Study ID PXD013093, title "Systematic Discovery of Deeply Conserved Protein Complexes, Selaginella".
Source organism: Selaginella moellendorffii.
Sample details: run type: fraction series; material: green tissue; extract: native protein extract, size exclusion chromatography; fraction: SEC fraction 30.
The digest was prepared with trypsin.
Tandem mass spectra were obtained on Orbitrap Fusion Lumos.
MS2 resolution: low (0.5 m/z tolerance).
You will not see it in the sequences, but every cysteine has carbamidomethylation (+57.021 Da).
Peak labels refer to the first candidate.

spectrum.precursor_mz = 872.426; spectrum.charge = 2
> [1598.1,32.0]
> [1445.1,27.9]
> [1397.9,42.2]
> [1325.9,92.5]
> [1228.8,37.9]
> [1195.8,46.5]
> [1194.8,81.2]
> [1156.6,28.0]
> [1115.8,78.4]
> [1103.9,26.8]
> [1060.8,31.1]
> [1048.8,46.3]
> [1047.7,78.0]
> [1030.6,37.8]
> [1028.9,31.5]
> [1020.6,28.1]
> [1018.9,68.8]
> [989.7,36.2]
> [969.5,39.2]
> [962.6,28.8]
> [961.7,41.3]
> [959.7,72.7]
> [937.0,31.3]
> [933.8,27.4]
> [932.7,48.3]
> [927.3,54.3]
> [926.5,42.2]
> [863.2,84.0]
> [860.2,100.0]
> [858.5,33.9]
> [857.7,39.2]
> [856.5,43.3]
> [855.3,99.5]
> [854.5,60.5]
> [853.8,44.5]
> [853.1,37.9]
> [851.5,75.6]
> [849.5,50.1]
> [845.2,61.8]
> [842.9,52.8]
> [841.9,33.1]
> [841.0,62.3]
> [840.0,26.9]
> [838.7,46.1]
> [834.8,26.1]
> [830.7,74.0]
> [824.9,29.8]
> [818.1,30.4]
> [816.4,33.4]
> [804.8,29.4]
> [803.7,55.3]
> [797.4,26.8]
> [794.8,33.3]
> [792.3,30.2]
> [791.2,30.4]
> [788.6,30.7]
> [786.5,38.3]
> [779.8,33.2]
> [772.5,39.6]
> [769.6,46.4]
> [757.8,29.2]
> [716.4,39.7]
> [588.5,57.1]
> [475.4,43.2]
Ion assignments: y4 (475.4) | y5 (588.5) | y7 (716.4) | y8 (803.7) | y9 (932.7) | y10 (1047.7) | y11 (1194.8) | y13 (1445.1) | y14(2+) (779.8) | b11 (1156.6) | b13 (1397.9) | y8+i (804.8) | y9+i (933.8) | y10+i (1048.8) | y11+i (1195.8)
Candidates:
1. GELSYFDESGAIQSIK: 99%
Calculated mass: 1742.8363 Da
Share of listed intensity explained: 23%
Bonds covered: 10 of 15
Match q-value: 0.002
Specificity: one end was not made by the enzyme